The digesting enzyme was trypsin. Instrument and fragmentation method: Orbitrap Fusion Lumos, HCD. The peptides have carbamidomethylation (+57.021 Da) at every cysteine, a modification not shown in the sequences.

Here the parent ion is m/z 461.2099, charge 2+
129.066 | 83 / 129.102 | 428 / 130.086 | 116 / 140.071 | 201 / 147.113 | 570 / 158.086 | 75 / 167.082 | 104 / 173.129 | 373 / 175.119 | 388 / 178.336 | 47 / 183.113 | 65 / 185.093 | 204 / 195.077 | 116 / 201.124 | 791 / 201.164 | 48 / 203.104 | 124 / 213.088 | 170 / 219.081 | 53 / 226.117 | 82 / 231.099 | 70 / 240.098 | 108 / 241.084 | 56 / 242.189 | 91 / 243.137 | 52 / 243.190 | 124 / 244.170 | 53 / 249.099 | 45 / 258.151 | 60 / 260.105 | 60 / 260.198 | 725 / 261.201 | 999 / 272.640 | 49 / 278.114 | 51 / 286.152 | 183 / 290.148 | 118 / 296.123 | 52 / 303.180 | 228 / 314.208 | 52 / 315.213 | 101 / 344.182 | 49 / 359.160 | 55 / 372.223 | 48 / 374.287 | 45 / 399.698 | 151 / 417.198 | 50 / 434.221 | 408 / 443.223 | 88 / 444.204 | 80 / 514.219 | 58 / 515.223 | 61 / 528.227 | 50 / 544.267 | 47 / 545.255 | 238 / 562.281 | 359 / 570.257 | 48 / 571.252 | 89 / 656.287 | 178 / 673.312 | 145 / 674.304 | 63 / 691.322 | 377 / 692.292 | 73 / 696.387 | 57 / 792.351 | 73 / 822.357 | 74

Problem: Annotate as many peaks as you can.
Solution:
m/z 175.12: y1 +R
m/z 303.18: y2 +Q
m/z 434.22: y3 +M
m/z 562.28: y4 +Q
m/z 691.32: y5 +E
m/z 231.10: b2 +ET
m/z 286.15: y2-NH3
m/z 417.20: y3-NH3
m/z 544.27: y4-H2O
m/z 545.26: y4-NH3
m/z 673.31: y5-H2O
m/z 674.30: y5-NH3
m/z 213.09: b2-H2O
m/z 203.10: a2
m/z 359.16: int(TEQ)

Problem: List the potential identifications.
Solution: ETEQMQR (prob. 99%)

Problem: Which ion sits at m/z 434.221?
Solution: The ion y3 gives the peak at m/z 434.221; it corresponds to the last 3 residues (MQR), charge 1+.

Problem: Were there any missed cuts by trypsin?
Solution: Missed sites: 0.